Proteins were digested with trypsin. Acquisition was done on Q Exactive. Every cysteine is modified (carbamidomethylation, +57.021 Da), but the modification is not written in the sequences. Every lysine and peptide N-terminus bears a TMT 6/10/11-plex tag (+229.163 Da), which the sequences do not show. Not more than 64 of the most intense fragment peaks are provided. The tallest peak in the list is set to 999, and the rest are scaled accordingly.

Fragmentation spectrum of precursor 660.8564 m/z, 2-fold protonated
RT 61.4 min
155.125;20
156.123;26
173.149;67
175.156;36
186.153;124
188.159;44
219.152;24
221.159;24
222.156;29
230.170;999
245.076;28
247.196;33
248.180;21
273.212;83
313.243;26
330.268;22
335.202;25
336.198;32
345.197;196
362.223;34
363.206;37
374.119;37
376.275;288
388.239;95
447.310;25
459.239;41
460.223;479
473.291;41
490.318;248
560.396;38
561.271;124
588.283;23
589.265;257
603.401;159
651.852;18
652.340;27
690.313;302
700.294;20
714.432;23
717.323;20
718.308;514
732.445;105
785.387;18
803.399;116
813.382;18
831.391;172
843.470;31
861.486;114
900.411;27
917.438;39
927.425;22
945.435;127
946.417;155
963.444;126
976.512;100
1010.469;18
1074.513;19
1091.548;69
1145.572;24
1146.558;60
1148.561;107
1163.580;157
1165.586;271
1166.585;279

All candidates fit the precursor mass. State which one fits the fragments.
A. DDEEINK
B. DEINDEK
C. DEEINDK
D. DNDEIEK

Choose A, DDEEINK.

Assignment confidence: 99%
Peak assignments: 230.170 = tag ion, 718.308 = b4, 460.223 = b2, 690.313 = a4, 376.275 = y1, 589.265 = b3, 490.318 = y2, 345.197 = b1, 831.391 = b5, 603.401 = y3, 945.435 = b6, 561.271 = a3, 803.399 = a5, 861.486 = y5, 732.445 = y4, 976.512 = y6, 473.291 = y2-NH3, 917.438 = a6, 374.119 = DEE internal, 843.470 = y5-H2O, 245.076 = DE internal, 652.340 = parent-NH3 2+, 714.432 = y4-H2O, 927.425 = b6-H2O, 700.294 = b4-H2O, 813.382 = b5-H2O, 651.852 = parent-H2O 2+